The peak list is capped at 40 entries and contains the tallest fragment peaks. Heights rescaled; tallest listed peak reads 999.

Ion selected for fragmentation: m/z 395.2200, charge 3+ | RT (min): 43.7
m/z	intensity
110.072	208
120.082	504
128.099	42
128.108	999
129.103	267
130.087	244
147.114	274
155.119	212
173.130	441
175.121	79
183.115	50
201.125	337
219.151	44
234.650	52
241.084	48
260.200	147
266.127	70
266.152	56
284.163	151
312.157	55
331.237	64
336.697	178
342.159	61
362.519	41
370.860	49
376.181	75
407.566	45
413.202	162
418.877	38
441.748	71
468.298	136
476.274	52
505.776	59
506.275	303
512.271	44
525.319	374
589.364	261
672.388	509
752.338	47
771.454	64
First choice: (ac)-LQEVFGHAIK [0.90]
Formula: C55H86N14O15 | Theoretical neutral mass: 1182.6397 Da | Bond coverage: 8 of 9 | Organism: Homo sapiens | Observed mass: 1182.638 Da
Assigned peaks:
147.11 y1
260.20 y2
331.24 y3
468.30 y4
234.65 y4(2+)
525.32 y5
672.39 y6
336.70 y6(2+)
771.45 y7
284.16 b2
413.20 b3
512.27 b4
129.10 y1-H2O
130.09 y1-NH3
441.75 y8-H2O(2+)
505.78 y9-H2O(2+)
506.28 y9-NH3(2+)
266.15 b2-H2O
128.11 a1
266.13 internal-GHA
342.16 internal-FGH
110.07 immonium H
120.08 immonium F

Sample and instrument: Sampled organism(s): Homo sapiens. Proteins were digested with trypsin. The technique used to fragment the peptides was HCD.